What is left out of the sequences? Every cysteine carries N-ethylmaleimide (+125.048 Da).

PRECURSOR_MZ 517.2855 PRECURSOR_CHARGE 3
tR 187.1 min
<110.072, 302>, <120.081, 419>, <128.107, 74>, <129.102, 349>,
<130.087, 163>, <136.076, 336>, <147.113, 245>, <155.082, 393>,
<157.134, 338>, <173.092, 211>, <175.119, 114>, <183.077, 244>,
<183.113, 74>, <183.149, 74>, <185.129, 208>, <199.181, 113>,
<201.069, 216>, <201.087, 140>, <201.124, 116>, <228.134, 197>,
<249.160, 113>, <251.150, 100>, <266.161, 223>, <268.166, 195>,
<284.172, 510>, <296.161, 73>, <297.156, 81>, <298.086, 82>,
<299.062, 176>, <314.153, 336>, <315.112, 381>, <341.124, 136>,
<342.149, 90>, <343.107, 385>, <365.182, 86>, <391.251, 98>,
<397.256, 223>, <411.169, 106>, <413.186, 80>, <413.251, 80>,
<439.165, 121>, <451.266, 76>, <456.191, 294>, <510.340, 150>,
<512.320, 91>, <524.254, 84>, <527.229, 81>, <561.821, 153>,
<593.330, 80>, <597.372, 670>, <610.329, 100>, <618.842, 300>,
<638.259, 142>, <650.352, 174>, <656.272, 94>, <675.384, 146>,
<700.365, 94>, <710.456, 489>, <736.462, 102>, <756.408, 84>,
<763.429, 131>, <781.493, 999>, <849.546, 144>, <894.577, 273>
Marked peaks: {"147.113": "y1+", "284.172": "y2+", "397.256": "y3+", "510.340": "y4+", "597.372": "y5+", "710.456": "y6+", "781.493": "y7+", "391.251": "y7++", "894.577": "y8+", "561.821": "y9++", "618.842": "y10++", "675.384": "y11++", "201.087": "b2+", "656.272": "b5+", "129.102": "y1-H2O+", "130.087": "y1-NH3+", "266.161": "y2-H2O+", "610.329": "y10-NH3++", "183.077": "b2-H2O+", "296.161": "b3-H2O+", "638.259": "b5-H2O+", "173.092": "a2+", "157.134": "internal-AI-CO", "183.113": "internal-LS-H2O", "185.129": "internal-AI", "201.124": "internal-LS", "228.134": "internal-IN", "251.150": "internal-IH", "314.153": "internal-CI-CO", "315.112": "internal-NC-CO", "342.149": "internal-CI", "343.107": "internal-NC", "413.186": "internal-CIA", "451.266": "internal-SLIH", "456.191": "internal-INC", "527.229": "internal-AINC", "110.072": "H immonium"}
Candidate: EAINCIALSLIHK
Reliability: firm
Mass error: +0.8 ppm
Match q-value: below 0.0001
Protein: Formin-like protein (Frl, Q9VUC6)
Species: Drosophila melanogaster
Order not fixed by the main ion series: E1-A2

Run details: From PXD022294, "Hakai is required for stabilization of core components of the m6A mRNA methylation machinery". The analysed material came from Drosophila melanogaster. The protease here was trypsin. Spectra were acquired by HCD fragmentation; the instrument was Q Exactive Plus.